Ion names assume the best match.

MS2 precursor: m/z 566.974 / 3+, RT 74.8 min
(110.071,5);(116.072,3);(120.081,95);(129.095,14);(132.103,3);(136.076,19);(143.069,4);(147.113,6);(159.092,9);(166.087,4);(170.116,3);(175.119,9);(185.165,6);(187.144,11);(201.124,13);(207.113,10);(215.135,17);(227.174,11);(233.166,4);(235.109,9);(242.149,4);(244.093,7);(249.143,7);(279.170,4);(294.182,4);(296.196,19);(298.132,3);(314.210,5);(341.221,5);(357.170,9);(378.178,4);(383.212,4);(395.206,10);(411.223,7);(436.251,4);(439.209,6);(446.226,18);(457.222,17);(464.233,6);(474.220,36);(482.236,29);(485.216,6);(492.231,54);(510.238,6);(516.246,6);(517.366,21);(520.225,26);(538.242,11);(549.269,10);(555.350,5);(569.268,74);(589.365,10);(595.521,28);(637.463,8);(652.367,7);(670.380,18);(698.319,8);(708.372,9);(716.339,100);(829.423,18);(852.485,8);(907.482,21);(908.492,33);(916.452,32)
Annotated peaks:
175.119 y1
395.206 y3
482.236 y4
569.268 y5
716.339 y6
829.423 y7
916.452 y8
314.210 b3
555.350 b5
670.380 b6
378.178 y3-NH3
698.319 y6-H2O
296.196 b3-H2O
652.367 b6-H2O
852.485 b8-H2O
187.144 a2
201.124 internal-TV
207.113 internal-FS-CO
235.109 internal-FS
242.149 internal-LQ
244.093 internal-QD
341.221 internal-VLQ
120.081 immonium F
136.076 immonium Y
Ranking: {"LTVLQDISIFSSYGR": "99%"}
Modifications: none | Explained intensity: 53% | Observed mass: 1697.900 Da | Stretches of unproven order: L1-V3, L4-Q5, Y13-G14

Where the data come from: The protein sample was treated with trypsin for digestion.